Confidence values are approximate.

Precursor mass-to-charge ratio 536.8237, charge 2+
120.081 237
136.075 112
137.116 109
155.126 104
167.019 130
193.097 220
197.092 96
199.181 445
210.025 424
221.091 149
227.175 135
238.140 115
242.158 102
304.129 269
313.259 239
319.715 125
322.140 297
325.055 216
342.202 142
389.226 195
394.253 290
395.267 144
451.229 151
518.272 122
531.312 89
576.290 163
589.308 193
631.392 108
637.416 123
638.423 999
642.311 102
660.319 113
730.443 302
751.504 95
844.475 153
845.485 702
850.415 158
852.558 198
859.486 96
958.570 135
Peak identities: 136.08 is Imm-Y; 193.10 is a2; 221.09 is b2; 304.13 is b3-18; 313.26 is y2; 319.72 is y5^2+; 322.14 is b3; 638.42 is y5; 751.50 is y6; 852.56 is y7
Best match: GYTIPLDK(+4.03)R(+6.02) - tentative, 50%; alternatively GYTIPIDK(+4.03)R(+6.02) - tentative, 50%

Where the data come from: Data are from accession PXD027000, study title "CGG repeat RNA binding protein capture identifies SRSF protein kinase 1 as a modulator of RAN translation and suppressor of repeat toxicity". Taxon: Homo sapiens. The sample: strain: HEK293T; material: cells; extract: FLAG pull-down of PP7-tagged RNA. Protease: trypsin. These are HCD spectra acquired on Orbitrap Fusion.